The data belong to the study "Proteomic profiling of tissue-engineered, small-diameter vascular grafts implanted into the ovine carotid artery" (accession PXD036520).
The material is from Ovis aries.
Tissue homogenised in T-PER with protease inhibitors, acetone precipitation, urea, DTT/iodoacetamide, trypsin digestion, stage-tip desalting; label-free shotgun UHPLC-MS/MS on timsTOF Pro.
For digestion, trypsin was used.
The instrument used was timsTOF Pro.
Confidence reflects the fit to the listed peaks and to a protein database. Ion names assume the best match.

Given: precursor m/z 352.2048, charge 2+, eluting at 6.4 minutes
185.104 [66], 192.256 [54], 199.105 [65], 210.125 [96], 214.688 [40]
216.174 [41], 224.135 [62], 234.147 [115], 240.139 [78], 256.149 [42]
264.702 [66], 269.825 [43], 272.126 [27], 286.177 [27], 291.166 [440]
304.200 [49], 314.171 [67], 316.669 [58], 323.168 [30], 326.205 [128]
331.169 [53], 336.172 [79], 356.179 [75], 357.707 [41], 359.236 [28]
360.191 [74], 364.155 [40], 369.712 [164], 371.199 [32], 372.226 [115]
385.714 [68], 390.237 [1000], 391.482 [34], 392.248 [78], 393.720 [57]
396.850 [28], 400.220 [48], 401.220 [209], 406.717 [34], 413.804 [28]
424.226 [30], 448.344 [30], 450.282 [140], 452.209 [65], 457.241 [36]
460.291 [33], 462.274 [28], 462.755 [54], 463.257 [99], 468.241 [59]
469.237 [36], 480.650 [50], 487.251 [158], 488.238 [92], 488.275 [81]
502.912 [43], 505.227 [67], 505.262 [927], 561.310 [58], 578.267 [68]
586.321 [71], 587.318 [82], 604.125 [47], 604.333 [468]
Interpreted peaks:
  234.147 y2
  291.166 y3
  390.237 y4
  505.262 y5
  604.333 y6
  314.171 b3
  372.226 y4-18
  487.251 y5-18
  488.238 y5-17
  586.321 y6-18
  286.177 a3
  272.126 int(DVG)
Best match: VVDVGSK 0.99
Calculated mass: 702.3912 Da; Error: +5.5 ppm; Bonds covered: 5 of 6; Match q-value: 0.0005